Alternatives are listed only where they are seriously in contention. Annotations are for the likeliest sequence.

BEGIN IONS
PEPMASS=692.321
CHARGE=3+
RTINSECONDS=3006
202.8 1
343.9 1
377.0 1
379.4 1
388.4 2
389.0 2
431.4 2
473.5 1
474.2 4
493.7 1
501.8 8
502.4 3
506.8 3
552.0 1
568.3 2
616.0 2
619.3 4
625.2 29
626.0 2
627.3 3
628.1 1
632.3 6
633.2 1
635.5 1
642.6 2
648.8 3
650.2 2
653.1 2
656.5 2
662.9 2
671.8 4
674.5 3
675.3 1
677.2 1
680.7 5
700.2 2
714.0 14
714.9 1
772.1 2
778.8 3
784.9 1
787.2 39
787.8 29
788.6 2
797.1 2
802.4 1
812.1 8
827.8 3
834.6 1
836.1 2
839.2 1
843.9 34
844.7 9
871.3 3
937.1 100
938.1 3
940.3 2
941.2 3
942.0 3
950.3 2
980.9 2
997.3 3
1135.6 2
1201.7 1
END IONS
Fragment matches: 997.3 = y9; 632.3 = y11 2+ +EH; 714.0 = y12 2+ +Y; 787.2 = y13 2+ +F; 843.9 = y14 2+ +L; 937.1 = y15 2+ +W; 625.2 = y15 3+; 389.0 = b3 +AMW; 812.1 = b6 +LFY; 941.2 = b7 +E
ID: AMWLFYEHPESDFFGAK
Certainty: 99%
Other candidates: none
Formula: C100H131N21O26S
Calculated monoisotopic mass: 2073.9295 Da
Cleavages seen: 7 of 16
Protein match: Aldehyde-alcohol dehydrogenase (C8U37_1337, A0A2T5I843)
Position in protein: 563-579

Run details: The biological source of the sample is Trichococcus patagoniensis. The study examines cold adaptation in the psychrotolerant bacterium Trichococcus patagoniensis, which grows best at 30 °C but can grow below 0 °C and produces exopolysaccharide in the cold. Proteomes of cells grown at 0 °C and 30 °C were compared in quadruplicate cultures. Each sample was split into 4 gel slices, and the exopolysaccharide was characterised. Recorded for this sample: strain: DSM 18806T; material: cells; treatment: growth at 30 °C; extract: French press lysate, in-gel tryptic digest; fraction: gel slice a. Enzyme: trypsin. The spectra come from LTQ Orbitrap, and fragmentation was by CID. Expect fragment mass errors of up to 0.5 m/z.